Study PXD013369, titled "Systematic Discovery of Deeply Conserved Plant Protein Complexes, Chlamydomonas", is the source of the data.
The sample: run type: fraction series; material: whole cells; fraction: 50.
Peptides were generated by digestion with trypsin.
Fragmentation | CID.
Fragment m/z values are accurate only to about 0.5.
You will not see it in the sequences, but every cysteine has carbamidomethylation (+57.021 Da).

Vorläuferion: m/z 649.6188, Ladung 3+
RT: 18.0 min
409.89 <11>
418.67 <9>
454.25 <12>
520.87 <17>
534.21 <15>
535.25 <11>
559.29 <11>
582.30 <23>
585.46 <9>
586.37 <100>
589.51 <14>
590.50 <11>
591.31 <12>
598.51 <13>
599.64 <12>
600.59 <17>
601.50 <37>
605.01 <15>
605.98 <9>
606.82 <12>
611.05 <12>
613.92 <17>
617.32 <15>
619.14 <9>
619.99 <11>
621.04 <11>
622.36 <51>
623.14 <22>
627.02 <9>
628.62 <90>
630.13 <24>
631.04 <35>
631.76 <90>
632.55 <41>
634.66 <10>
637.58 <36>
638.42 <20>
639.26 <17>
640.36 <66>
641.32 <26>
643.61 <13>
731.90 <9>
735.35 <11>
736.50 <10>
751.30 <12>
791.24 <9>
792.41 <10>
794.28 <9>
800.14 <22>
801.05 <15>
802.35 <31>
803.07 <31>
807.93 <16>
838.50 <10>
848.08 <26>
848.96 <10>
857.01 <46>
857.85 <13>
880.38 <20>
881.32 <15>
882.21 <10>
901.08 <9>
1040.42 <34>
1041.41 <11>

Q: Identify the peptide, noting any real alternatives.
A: SM[+15.9949]LHIHTACEECEVSK (very strong, 99%)

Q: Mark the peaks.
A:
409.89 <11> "?"
418.67 <9> "?"
454.25 <12> "b8^2"
520.87 <17> "y8^2"
534.21 <15> "b9^2 or y13^3"
535.25 <11> "?"
559.29 <11> "?"
582.30 <23> "?"
585.46 <9> "?"
586.37 <100> "?"
589.51 <14> "?"
590.50 <11> "?"
591.31 <12> "?"
598.51 <13> "?"
599.64 <12> "?"
600.59 <17> "?"
601.50 <37> "?"
605.01 <15> "?"
605.98 <9> "?"
606.82 <12> "y10^2"
611.05 <12> "?"
613.92 <17> "?"
617.32 <15> "?"
619.14 <9> "?"
619.99 <11> "?"
621.04 <11> "?"
622.36 <51> "y5"
623.14 <22> "?"
627.02 <9> "?"
628.62 <90> "?"
630.13 <24> "?"
631.04 <35> "?"
631.76 <90> "?"
632.55 <41> "?"
634.66 <10> "?"
637.58 <36> "?"
638.42 <20> "?"
639.26 <17> "?"
640.36 <66> "?"
641.32 <26> "?"
643.61 <13> "?"
731.90 <9> "y12^2"
735.35 <11> "b6"
736.50 <10> "?"
751.30 <12> "y6"
791.24 <9> "?"
792.41 <10> "?"
794.28 <9> "?"
800.14 <22> "?"
801.05 <15> "?"
802.35 <31> "?"
803.07 <31> "?"
807.93 <16> "b13^2"
838.50 <10> "?"
848.08 <26> "?"
848.96 <10> "?"
857.01 <46> "y14^2"
857.85 <13> "?"
880.38 <20> "y7"
881.32 <15> "?"
882.21 <10> "?"
901.08 <9> "b15^2"
1040.42 <34> "y8"
1041.41 <11> "y8 isotope"

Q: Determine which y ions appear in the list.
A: y5, y6, y7, y8, y10, y12 and y14.

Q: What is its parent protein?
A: Tr-type G domain-containing protein (CHLRE_06g284750v5, A0A2K3DPW5), residues 490 to 505.

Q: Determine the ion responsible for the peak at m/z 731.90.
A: Ion: y12^2. m/z: 731.90. Corresponds to the last 12 residues (IHTACEECEVSK), charge 2+.

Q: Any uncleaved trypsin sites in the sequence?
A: No.